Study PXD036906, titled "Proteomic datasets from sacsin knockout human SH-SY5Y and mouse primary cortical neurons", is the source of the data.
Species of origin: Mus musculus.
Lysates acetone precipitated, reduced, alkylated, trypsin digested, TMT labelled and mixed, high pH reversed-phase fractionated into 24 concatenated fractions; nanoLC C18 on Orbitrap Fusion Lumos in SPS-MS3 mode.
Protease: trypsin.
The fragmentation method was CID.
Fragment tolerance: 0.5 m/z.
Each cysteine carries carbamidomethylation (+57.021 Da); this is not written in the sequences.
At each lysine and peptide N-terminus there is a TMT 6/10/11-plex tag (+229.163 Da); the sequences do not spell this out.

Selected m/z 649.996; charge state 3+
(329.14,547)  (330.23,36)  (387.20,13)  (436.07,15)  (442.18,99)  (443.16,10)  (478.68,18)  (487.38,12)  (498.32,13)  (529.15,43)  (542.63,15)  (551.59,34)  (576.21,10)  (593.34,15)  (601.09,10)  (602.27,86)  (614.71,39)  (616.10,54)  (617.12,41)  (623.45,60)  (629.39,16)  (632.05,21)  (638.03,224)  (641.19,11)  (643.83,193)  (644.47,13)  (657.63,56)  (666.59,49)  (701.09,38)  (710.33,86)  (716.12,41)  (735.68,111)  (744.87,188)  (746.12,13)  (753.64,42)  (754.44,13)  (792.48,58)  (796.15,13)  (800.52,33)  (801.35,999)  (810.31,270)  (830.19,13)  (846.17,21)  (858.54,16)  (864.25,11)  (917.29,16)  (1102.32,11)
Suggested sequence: MQQVGGSGQTESSLPGR
Match confidence: firm
PTMs: only the fixed ones; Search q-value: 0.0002; Protein's organism: Mus musculus; Precursor neutral mass: 1946.966 Da
Peak identities: b14-H2O^2+ at 801.35 | y3 at 329.14 | b14^2+ at 810.31 | parent-H2O^3+ at 643.83 | b13-H2O^2+ at 744.87 | y4 at 442.18 | b12^2+ at 710.33 | b10^2+ at 602.27 | y6 at 616.10 | y5 at 529.15 | b13^2+ at 753.64 | b4 at 716.12 | b12-H2O^2+ at 701.09 | b9^2+ at 551.59 | y8 at 846.17 | y4 M+1 at 443.16